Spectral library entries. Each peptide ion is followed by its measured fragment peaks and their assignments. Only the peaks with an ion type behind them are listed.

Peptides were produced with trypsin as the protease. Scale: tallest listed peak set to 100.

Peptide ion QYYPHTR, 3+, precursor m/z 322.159
70.066 35 immonium P
84.045 11 immonium Q-NH3
110.072 36 immonium H
136.076 100 immonium Y
175.119 11 y(1)
207.116 15 y(3)^2+
246.638 13 y(4)-H2O^2+
255.642 50 y(4)^2+
276.167 15 y(2)
316.155 12 prec-H2O^3+
413.227 12 y(3)
510.278 36 y(4)
Match probability: 95%

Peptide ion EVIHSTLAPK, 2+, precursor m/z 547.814
84.081 27 immonium K-NH3
86.097 80 immonium L/I
110.072 56 immonium H
129.103 27 y(1)-H2O
147.113 17 y(1)
201.124 48 a(2)
223.156 24 int(IH-CO)
226.155 18 y(2)-H2O
229.119 33 b(2)
244.166 100 y(2)
251.150 23 int(IH)
315.202 7 y(3)
377.217 38 y(7)^2+
433.760 19 y(8)^2+
479.263 14 b(4)
538.810 33 prec-H2O^2+
539.310 39 prec-H2O^2+ M+1
566.296 6 b(5)
616.367 43 y(6)
753.427 31 y(7)
833.455 12 b(8)-H2O
851.462 19 b(8)
Match probability: 99%